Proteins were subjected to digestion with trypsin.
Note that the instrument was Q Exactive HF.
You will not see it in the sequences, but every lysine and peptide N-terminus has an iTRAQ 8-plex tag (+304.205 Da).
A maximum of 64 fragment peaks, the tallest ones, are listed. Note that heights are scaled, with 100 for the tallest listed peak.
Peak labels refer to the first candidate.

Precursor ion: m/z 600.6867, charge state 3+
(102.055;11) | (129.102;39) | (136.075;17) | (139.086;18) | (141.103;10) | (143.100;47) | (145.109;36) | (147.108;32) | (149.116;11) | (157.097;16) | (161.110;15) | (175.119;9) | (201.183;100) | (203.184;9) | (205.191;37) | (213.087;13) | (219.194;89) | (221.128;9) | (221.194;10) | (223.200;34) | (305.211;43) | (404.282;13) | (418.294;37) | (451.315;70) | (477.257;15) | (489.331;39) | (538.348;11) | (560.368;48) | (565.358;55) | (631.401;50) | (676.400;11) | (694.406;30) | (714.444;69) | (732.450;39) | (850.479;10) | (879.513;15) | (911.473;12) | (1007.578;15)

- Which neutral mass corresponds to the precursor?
  Neutral mass = 3 × (m/z − 1.00728) = 1799.038 Da.

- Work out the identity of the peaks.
  y1 at 451.32; b5-H2O at 714.44; y2 at 565.36; b4 at 631.40; b3 at 560.37; whole tag at 305.21; int GV-CO at 129.10; b2 at 489.33; b5 at 732.45; b1 at 418.29; y3 at 694.41; int GV at 157.10; b8 at 1007.58; b6 at 879.51; Imm-E at 102.06; y5 at 850.48

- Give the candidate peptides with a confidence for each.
    LAAATFAGVENK - 99%

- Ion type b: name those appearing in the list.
  b1, b2, b3, b4, b5, b6 and b8.

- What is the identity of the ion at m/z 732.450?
  m/z 732.450, ion b5, the first 5 residues (LAAAT), charge 1+.

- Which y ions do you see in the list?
  y1, y2, y3 and y5.